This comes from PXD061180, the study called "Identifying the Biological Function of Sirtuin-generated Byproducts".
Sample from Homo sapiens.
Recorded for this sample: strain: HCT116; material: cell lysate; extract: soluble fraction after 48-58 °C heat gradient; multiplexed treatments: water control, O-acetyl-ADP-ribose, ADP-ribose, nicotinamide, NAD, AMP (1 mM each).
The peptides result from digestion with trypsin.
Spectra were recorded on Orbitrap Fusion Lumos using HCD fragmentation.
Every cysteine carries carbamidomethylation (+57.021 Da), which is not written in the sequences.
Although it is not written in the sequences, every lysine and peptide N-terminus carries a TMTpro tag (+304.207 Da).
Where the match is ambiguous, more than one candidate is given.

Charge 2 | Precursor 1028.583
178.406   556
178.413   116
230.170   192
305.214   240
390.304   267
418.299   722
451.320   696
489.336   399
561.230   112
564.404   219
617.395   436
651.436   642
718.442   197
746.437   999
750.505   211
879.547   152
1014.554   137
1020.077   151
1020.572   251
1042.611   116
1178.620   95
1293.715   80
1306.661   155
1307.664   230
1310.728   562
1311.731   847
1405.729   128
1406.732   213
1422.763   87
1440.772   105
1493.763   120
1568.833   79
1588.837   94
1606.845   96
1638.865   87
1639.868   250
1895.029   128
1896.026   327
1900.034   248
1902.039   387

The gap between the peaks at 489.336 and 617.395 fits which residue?
The gap comes to 128.059. The residue that fits is glutamine (Q), residue mass 128.059.

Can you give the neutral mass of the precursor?
2055.151 Da, calculated as (m/z − 1.00728) × 2.

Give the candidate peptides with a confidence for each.
- IAQEPGNYEVSIK, probability 99%

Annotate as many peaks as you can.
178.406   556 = ?
178.413   116 = ?
230.170   192 = ?
305.214   240 = tag ion
390.304   267 = a1
418.299   722 = b1
451.320   696 = y1
489.336   399 = b2
561.230   112 = int PGNYE
564.404   219 = y2
617.395   436 = b3
651.436   642 = y3
718.442   197 = a4
746.437   999 = b4
750.505   211 = y4
879.547   152 = y5
1014.554   137 = b7
1020.077   151 = parent-17(2+)
1020.572   251 = parent-17(2+) M+1
1042.611   116 = y6
1178.620   95 = ?
1293.715   80 = ?
1306.661   155 = b9
1307.664   230 = b9 M+1
1310.728   562 = y9
1311.731   847 = y9 M+1
1405.729   128 = b10
1406.732   213 = b10 M+1
1422.763   87 = ?
1440.772   105 = ?
1493.763   120 = ?
1568.833   79 = ?
1588.837   94 = ?
1606.845   96 = ?
1638.865   87 = y12
1639.868   250 = ?
1895.029   128 = ?
1896.026   327 = ?
1900.034   248 = ?
1902.039   387 = ?